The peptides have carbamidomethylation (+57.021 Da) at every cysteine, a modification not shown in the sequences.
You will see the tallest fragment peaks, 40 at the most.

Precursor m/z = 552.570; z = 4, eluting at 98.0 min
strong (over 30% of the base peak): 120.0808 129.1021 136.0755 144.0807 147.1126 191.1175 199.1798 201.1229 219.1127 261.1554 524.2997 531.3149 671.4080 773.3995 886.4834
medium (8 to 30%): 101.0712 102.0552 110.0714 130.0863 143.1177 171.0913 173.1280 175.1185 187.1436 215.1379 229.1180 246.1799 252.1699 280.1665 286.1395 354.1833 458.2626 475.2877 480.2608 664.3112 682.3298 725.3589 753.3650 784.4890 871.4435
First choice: FRYGGTAQSLTLKLPVTINK
Confidence: 90%
Next best: none in contention
Molecular formula: C101H167N27O28
Calculated monoisotopic mass: 2206.2474 Da
Backbone bonds with an ion: 7 of 19
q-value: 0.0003
Measured neutral mass: 2206.251 Da
What each peak is: 147.11 -> y1, 261.16 -> y2, 475.29 -> y4, 671.41 -> y6, 784.49 -> y7, 682.33 -> b6, 753.37 -> b7, 129.10 -> y1-18, 130.09 -> y1-17, 458.26 -> y4-17, 144.08 -> b2-17^2+, 101.07 -> immonium Q, 120.08 -> immonium F, 136.08 -> immonium Y

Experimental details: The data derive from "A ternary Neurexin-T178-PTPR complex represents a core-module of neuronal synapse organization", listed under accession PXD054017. The study covers Mus musculus and Rattus norvegicus. Experimental condition: material: brain membrane fraction; treatment: none (input membranes); method: Q Exactive HF-X, HCD top25. The peptides result from digestion with trypsin. Acquired with HCD fragmentation.